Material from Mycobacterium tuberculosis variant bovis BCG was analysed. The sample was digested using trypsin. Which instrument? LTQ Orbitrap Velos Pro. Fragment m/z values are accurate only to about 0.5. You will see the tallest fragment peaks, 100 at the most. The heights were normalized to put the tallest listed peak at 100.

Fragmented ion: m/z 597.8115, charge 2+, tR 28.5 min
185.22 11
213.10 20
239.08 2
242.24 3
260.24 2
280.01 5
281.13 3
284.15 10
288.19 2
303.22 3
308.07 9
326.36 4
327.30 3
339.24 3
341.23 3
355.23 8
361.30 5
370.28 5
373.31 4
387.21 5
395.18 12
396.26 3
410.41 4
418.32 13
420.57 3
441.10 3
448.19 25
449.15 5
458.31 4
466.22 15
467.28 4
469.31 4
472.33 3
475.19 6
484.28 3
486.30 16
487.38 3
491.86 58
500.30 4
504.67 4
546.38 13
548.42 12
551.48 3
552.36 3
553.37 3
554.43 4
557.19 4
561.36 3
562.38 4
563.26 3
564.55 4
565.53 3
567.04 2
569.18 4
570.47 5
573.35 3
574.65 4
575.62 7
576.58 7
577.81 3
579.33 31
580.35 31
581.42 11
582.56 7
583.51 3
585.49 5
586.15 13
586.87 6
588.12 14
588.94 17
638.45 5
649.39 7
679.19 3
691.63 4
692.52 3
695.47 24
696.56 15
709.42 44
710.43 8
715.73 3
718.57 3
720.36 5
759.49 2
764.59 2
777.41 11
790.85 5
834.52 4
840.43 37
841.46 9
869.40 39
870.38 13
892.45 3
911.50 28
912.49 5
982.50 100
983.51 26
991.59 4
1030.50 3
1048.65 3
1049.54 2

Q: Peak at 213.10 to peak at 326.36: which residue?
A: A residue mass of 113.08, that of leucine or isoleucine (L/I), matches the observed gap of 113.26.

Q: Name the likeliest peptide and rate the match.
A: VLIC(+71.04)GYGDVGK - 90%

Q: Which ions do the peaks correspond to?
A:
  185.22 a(2)
  213.10 b(2)
  303.22 y(3)
  326.36 b(3)
  418.32 y(4)
  472.33 a(4)
  475.19 y(5)
  491.86 y(9)^2+
  500.30 b(4)
  548.42 y(10)^2+
  588.94 p-H2O^2+
  695.47 y(7)
  720.36 b(6)
  759.49 b(7)-H2O
  777.41 b(7)
  869.40 y(8)
  870.38 y(8) isotope
  892.45 b(8)
  982.50 y(9)
  983.51 y(9) isotope
  991.59 b(9)
  1030.50 b(10)-H2O
  1048.65 b(10)
  1049.54 b(10) isotope

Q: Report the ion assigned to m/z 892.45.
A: The peak at m/z 892.45 is b(8): the first 8 residues (VLICGYGD), charge 1+.

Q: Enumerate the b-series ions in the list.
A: b2, b3, b4, b6, b7, b8, b9 and b10.

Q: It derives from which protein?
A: Adenosylhomocysteinase (ahcY, P9WGV3), residues 278 to 288.

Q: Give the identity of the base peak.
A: mz=982.50; ion=y(9); description=the last 9 residues (ICGYGDVGK), charge 1+